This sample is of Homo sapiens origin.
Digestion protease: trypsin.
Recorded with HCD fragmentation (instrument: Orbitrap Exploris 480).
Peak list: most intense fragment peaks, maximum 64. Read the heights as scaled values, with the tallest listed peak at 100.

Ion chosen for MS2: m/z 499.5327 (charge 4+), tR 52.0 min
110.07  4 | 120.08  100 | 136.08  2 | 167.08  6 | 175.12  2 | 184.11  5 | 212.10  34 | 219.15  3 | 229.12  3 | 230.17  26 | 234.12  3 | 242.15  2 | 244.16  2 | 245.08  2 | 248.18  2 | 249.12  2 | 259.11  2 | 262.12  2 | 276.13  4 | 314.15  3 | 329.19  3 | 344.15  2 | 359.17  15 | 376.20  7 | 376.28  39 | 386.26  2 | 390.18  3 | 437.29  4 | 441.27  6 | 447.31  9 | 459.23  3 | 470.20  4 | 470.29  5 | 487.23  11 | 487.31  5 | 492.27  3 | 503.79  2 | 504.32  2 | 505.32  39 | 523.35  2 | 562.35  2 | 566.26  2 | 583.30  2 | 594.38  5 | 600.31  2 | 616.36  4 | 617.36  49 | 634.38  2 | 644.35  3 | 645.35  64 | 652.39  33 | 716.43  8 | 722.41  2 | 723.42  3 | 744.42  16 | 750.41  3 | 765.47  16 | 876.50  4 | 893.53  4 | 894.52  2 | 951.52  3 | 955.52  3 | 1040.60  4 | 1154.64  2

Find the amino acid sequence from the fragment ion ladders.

The 4+ precursor ion, m/z 499.5327, has neutral mass 1994.102 Da.

y-ion series, C-terminus onward, starting at 19.018 (water plus a proton):
y1 376.28: +357.26 = K(+229.16)
y2 505.32: +129.04 = E
y3 652.39: +147.07 = F
y4 765.47: +113.08 = L/I
y5 893.53: +128.06 = Q
y6 1040.60: +147.07 = F
y7 1154.64: +114.04 = N
Delta (MH+ - last y): 840.47 = an unresolved gap

b series, N-terminal end first, starting from the mass of a proton (1.007):
b? 441.27: +440.26 = a gap (could be N + P, after taking off the terminal +229.16, in either order)
b? 645.35: +204.08 = a gap (could be F + G, in either order)
b? 744.42: +99.07 = V
b? 955.52: +211.10 = a gap (could be N + P, in either order)

b 744.42 plus y 1154.64 differs from the neutral mass plus two protons by 97.06 = P

From these steps alone: {440.26}{204.08}VPNFQLFEK[TMT6plex]. Any L could be I.

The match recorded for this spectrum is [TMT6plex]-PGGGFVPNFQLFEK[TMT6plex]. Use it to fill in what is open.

440.26 Da is [TMT6plex]-PGG, whose residues add up to 440.259.
204.08 Da is GF, whose residues add up to 204.090.
The peptide's calculated mass is 1994.103 Da.

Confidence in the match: near certain
Fragment matches:
376.28  y1
505.32  y2
652.39  y3
765.47  y4
893.53  y5
1040.60  y6
1154.64  y7
441.27  b3
645.35  b5
744.42  b6
955.52  b8
244.16  y2-H2O(2+)
634.38  y3-H2O
876.50  y5-NH3
617.36  a5
716.43  a6
184.11  PN-CO internal
212.10  PN internal
234.12  NF-CO internal
242.15  QL internal
262.12  NF internal
276.13  FQ internal
359.17  PNF internal
390.18  NFQ internal
487.23  PNFQ internal
600.31  PNFQL internal
120.08  imm F
230.17  whole tag